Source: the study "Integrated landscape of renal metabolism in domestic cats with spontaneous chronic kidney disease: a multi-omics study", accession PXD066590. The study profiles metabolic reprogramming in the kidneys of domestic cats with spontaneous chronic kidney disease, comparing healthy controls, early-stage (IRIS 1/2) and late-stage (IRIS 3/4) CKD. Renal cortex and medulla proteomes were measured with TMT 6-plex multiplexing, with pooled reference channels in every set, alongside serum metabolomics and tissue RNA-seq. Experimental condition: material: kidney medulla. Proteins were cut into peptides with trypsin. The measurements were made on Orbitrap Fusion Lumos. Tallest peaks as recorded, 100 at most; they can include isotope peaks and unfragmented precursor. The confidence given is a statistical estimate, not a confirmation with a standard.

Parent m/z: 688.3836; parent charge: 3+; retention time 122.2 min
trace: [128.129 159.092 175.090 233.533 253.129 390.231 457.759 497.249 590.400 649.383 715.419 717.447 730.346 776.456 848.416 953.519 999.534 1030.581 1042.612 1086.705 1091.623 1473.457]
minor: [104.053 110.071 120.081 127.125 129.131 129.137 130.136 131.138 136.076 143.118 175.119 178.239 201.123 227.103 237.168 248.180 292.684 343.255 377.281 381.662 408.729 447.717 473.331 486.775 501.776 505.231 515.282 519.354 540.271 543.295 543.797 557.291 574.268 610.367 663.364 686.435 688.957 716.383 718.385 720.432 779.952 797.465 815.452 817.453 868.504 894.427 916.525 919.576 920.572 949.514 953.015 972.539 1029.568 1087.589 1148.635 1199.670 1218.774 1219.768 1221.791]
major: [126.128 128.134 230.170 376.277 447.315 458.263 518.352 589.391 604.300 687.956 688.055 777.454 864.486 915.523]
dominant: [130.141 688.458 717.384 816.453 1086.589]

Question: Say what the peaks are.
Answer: [(376.277, "y1 +K(tmt)"), (447.315, "y2 +A"), (518.352, "y3 +A"), (589.391, "y4 +A"), (720.432, "y5 +M"), (777.454, "y6 +G"), (864.486, "y7 +S"), (1091.623, "y10 +GGI"), (1148.635, "y11 +G"), (505.231, "b2 +(tmt)-C(cam)D"), (604.300, "b3 +V"), (717.384, "b4 +I"), (816.453, "b5 +V"), (915.523, "b6 +V"), (972.539, "b7 +G"), (1029.568, "b8 +G"), (1086.589, "b9 +G"), (1199.670, "b10 +I"), (201.123, "int IS"), (104.053, "imm M"), (230.170, "whole tag"), (126.128, "reporter"), (127.125, "reporter"), (128.129, "reporter"), (128.134, "reporter"), (129.131, "reporter"), (129.137, "reporter"), (130.136, "reporter"), (130.141, "reporter"), (131.138, "reporter"), (377.281, "y1 isotope"), (519.354, "y3 isotope"), (718.385, "b4 isotope"), (817.453, "b5 isotope"), (916.525, "b6 isotope"), (1087.589, "b9 isotope")]

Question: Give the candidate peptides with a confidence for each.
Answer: (tmt)-C(cam)DVIVVGGGISGMAAAK(tmt)
Estimated probability: 99%

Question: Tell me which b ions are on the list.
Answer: b2, b3, b4, b5, b6, b7, b8, b9 and b10.

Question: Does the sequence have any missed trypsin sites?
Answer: None.

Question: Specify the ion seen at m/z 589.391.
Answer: m/z 589.391 = y4; the last 4 residues (AAAK), charge 1+.

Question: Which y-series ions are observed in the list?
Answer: y1, y2, y3, y4, y5, y6, y7, y10 and y11.